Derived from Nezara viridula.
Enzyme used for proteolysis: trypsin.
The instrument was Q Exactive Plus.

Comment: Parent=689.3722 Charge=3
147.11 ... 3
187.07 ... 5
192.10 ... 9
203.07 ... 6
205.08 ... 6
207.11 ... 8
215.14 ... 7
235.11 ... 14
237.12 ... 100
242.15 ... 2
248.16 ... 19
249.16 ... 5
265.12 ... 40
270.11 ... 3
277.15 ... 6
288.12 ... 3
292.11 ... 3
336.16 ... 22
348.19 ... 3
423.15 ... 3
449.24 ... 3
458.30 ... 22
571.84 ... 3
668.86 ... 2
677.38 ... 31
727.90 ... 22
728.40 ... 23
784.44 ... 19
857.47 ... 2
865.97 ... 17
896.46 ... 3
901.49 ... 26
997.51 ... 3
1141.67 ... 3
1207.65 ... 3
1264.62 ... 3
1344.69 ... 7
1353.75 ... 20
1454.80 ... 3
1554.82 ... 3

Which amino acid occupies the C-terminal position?
Lysine, K.

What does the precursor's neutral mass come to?
The calculation (m/z − 1.00728) × 3 returns 2065.095 Da.

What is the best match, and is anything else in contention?
1) TYAYLTPDLWREVPLTK, 99%

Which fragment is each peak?
- 147.11: y1
- 207.11: internal YA-CO
- 215.14: internal LT
- 235.11: internal YA
- 237.12: a2
- 248.16: y2
- 249.16: internal YL-CO
- 265.12: b2
- 277.15: internal YL
- 336.16: b3
- 348.19: internal AYL
- 449.24: internal AYLT
- 458.30: y4
- 668.86: y11-NH3²⁺
- 677.38: y11²⁺
- 727.90: y12²⁺
- 728.40: y12²⁺+i
- 784.44: y13²⁺
- 857.47: y14-NH3²⁺
- 865.97: y14²⁺
- 901.49: y15²⁺
- 1141.67: y9
- 1353.75: y11
- 1454.80: y12

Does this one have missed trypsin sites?
missed=1; after R11.